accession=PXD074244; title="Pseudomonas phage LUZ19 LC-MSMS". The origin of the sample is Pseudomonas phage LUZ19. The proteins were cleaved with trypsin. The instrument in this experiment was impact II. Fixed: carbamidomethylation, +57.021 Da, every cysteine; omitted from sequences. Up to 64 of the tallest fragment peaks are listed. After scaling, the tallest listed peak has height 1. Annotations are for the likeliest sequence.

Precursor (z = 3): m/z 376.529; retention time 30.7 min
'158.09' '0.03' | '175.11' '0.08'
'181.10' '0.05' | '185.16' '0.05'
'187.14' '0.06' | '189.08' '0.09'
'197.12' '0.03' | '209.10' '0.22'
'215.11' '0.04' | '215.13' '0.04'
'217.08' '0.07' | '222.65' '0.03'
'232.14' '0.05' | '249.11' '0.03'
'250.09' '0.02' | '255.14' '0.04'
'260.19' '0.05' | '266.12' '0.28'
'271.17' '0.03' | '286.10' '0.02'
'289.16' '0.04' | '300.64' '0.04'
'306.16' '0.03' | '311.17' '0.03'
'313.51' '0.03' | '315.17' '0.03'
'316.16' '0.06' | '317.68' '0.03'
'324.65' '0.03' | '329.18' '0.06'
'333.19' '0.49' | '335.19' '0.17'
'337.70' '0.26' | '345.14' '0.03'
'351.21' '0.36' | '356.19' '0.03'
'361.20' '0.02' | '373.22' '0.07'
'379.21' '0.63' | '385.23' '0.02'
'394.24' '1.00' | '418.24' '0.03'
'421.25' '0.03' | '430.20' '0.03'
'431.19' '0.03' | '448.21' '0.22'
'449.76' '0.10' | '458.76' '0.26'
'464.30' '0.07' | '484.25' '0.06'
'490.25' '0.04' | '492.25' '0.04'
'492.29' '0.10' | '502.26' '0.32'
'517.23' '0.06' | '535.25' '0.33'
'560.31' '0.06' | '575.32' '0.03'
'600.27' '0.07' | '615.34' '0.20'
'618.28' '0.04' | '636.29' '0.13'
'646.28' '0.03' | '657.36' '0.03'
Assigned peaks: 232.14 = y2 +GR, 333.19 = y3 +T, 448.21 = y4 +D, 535.25 = y5 +S, 636.29 = y6 +T, 209.10 = b2 +HA, 266.12 = b3 +G, 379.21 = b4 +L, 492.29 = b5 +L, 215.11 = y2-17, 315.17 = y3-18, 316.16 = y3-17, 430.20 = y4-18, 431.19 = y4-17, 517.23 = y5-18, 618.28 = y6-18, 361.20 = b4-18, 181.10 = b4-18^2, 575.32 = b6-18, 351.21 = a4, 464.30 = a5, 217.08 = internal DT
Rank 1: HAGLLTSDTGR - 99%
Modified residues: none
Monoisotopic mass: 1126.5731 Da
Matched intensity: 47%
Bonds covered: 8 of 10
Protein: Internal virion protein (gp36, A9J7C3)
Location: 573-583
Measured neutral mass: 1126.565 Da
Residues the ladder does not order: H1-A2, G10-R11